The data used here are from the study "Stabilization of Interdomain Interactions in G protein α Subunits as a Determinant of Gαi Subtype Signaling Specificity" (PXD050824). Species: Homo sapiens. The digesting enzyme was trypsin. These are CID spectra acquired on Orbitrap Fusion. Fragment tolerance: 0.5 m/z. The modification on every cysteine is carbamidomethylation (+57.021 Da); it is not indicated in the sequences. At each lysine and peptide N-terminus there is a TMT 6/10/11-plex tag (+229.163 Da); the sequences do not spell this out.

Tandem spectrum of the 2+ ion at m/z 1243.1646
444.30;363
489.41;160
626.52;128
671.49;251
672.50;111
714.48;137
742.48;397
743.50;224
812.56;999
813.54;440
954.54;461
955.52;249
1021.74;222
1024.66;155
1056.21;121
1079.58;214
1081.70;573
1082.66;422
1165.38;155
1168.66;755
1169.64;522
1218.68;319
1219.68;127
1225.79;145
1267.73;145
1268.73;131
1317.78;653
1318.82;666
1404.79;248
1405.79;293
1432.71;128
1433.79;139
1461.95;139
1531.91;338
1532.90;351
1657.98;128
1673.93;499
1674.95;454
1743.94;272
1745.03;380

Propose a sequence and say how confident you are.
VDINAPDVDVHGPDWHLK
Probability: 0.99
Other possibilities: none in contention

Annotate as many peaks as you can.
b_2 = 444.30; y_2 = 489.41; y_3 = 626.52; b_4 = 671.49; b_4 13C = 672.50; a_5 = 714.48; b_5 = 742.48; b_5 13C = 743.50; y_4 = 812.56; y_4 13C = 813.54; b_7 = 954.54; b_7 13C = 955.52; y_16^2+ = 1021.74; y_6 = 1024.66; y_7 = 1081.70; y_7 13C = 1082.66; b_9 = 1168.66; b_9 13C = 1169.64; y_8 = 1218.68; y_8 13C = 1219.68; b_10 = 1267.73; b_10 13C = 1268.73; y_9 = 1317.78; y_9 13C = 1318.82; b_11 = 1404.79; y_10 = 1432.71; a_12 = 1433.79; b_12 = 1461.95; y_11 = 1531.91; y_11 13C = 1532.90; b_14 = 1673.93; b_14 13C = 1674.95; y_13 = 1743.94

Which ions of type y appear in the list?
y2, y3, y4, y6, y7, y8, y9, y10, y11, y13 and y16.

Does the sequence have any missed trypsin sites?
Missed cleavages: none.

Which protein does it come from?
Neuroblast differentiation-associated protein AHNAK (AHNAK, Q09666), residues 3584 to 3601.

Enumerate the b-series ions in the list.
b2, b4, b5, b7, b9, b10, b11, b12 and b14.